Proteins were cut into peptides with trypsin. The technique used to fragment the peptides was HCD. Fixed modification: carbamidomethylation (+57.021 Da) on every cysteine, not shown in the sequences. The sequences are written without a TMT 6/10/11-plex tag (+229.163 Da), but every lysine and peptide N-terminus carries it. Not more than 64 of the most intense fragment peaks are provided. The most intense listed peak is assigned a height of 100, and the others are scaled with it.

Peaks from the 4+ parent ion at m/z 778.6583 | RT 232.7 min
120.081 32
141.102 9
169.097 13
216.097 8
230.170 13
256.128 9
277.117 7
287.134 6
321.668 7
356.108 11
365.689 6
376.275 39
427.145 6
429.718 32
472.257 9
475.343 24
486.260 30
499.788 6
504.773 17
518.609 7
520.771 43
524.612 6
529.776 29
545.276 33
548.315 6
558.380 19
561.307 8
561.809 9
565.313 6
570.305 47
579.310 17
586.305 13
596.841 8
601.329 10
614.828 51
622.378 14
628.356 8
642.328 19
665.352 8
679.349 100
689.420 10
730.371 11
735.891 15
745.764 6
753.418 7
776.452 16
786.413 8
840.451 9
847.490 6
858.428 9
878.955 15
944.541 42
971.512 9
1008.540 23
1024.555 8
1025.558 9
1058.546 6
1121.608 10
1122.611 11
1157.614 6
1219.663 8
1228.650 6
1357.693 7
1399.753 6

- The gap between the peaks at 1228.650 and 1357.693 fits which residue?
  Measured gap 129.043 versus residue mass 129.043: a match to glutamate (E).

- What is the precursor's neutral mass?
  Result 3110.604 Da; calc: (m/z − 1.00728) × 4.

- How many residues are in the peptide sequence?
  Peptide length = 24 residues.

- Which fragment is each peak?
  376.275 (y1+); 475.343 (y2+); 622.378 (y3+); 753.418 (y4+); 840.451 (y5+); 1008.540 (y7+); 504.773 (y7++); 601.329 (b3+); 730.371 (b4+); 365.689 (b4++); 858.428 (b5+); 429.718 (b5++); 971.512 (b6+); 486.260 (b6++); 1058.546 (b7+); 529.776 (b7++); 1157.614 (b8+); 579.310 (b8++); 1228.650 (b9+); 614.828 (b9++); 1357.693 (b10+); 679.349 (b10++); 735.891 (b11++); 786.413 (b12++); 878.955 (b14++); 558.380 (y3-CH4SO+); 689.420 (y4-CH4SO+); 776.452 (y5-CH4SO+); 847.490 (y6-CH4SO+); 944.541 (y7-CH4SO+); 520.771 (b7-H2O++); 570.305 (b8-H2O++); 141.102 (PA-CO internal); 169.097 (PA internal); 216.097 (TN internal); 256.128 (PAS internal); 277.117 (FE internal); 287.134 (TNA internal); 120.081 (imm F); 230.170 (cleaved tag)

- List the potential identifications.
  AYHEQLSVAEITNAAFEPASMM(+15.99)VK
Reliability: probable

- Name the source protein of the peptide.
  Tubulin alpha-2 chain (TUBA2, P09205), residues 281 to 304 (shared; other genes: 1).